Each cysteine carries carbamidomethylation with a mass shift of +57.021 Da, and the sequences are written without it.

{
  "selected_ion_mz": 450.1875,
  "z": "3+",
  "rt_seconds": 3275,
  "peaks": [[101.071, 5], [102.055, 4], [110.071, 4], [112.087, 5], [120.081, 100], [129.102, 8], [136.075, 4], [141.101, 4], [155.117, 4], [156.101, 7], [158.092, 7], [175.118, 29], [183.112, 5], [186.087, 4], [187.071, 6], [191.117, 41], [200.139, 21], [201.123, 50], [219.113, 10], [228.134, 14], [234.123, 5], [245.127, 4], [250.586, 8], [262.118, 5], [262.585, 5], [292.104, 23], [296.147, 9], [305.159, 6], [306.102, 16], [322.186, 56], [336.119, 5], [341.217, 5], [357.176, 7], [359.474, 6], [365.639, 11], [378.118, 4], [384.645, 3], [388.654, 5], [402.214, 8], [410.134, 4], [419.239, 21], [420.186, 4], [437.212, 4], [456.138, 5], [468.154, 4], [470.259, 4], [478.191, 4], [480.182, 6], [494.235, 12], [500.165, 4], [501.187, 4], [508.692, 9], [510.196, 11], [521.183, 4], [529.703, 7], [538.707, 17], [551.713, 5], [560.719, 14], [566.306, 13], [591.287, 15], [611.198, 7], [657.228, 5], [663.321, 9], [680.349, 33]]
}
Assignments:
y1: 175.118
y2: 322.186
y3: 437.212
y3 2+: 219.113
y4: 494.235
y5: 591.287
y5 2+: 296.147
y9 2+: 510.196
y10 2+: 560.719
b6: 611.198
y1-NH3: 158.092
y2-NH3: 305.159
y3-NH3: 420.186
y9-H2O 2+: 501.187
y10-H2O 2+: 551.713
a2: 201.123
internal FP: 245.127
imm. R-NH3: 112.087
imm. F: 120.081
Top hit: DITGGEFPGDFR plus a calcium ion in place of two protons (+37.947 Da), site not determined, 90%
Neutral mass: 1347.541 Da

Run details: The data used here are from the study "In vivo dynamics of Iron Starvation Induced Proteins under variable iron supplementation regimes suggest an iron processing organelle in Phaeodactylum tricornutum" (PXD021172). The biological material was derived from Phaeodactylum tricornutum. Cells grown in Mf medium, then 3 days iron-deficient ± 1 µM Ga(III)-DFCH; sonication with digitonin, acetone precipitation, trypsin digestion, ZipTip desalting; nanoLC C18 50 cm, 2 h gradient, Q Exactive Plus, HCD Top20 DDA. Sample details: material: cells. enzyme=trypsin. Instrument for these spectra: Q Exactive Plus.